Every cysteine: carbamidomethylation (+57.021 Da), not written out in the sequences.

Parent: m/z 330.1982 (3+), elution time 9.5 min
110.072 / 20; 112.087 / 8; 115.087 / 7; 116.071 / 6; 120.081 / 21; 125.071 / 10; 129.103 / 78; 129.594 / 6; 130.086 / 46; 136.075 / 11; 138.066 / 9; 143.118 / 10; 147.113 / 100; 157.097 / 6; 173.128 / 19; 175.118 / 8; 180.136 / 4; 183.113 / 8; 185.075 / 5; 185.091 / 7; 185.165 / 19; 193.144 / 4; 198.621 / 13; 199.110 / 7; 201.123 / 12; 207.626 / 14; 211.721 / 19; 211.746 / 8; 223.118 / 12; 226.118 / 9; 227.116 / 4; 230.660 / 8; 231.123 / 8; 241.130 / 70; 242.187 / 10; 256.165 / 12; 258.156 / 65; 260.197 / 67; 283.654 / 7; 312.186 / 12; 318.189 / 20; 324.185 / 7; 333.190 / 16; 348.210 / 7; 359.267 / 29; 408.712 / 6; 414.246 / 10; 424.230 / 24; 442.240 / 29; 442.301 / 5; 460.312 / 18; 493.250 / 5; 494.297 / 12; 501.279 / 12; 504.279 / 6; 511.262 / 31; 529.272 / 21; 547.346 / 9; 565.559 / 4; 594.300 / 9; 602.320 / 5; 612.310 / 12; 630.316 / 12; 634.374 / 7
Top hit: TRPSSTVIK (confidence 0.99)
Chemical formula: C42H77N13O14
Calculated monoisotopic mass: 987.5713 Da
Explained intensity: 67%
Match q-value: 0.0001
Neutral mass: 987.573 Da
Matched peaks: 112.087 = imm R-NH3, 129.103 = y1-H2O, 130.086 = y1-NH3, 147.113 = y1, 157.097 = int PS-CO, 173.128 = int TV-CO, 180.136 = y3^2+, 183.113 = int TV-H2O, 185.091 = int PS, 201.123 = int TV, 230.660 = y4^2+, 241.130 = b2-NH3, 242.187 = y2-H2O, 258.156 = b2, 260.197 = y2, 359.267 = y3, 414.246 = a4, 424.230 = b4-H2O, 442.240 = b4, 442.301 = y4-H2O, 460.312 = y4, 501.279 = a5, 511.262 = b5-H2O, 529.272 = b5, 547.346 = y5, 612.310 = b6-H2O, 630.316 = b6, 634.374 = y6

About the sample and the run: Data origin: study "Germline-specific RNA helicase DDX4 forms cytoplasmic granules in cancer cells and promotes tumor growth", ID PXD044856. Sampled organism(s): Homo sapiens. Sample conditions: treatment: anti-DDX4 immunoprecipitation; extract: immunoprecipitate. Cleaved with trypsin. The measurements used LTQ Orbitrap Elite as the mass spectrometer and HCD for fragmentation.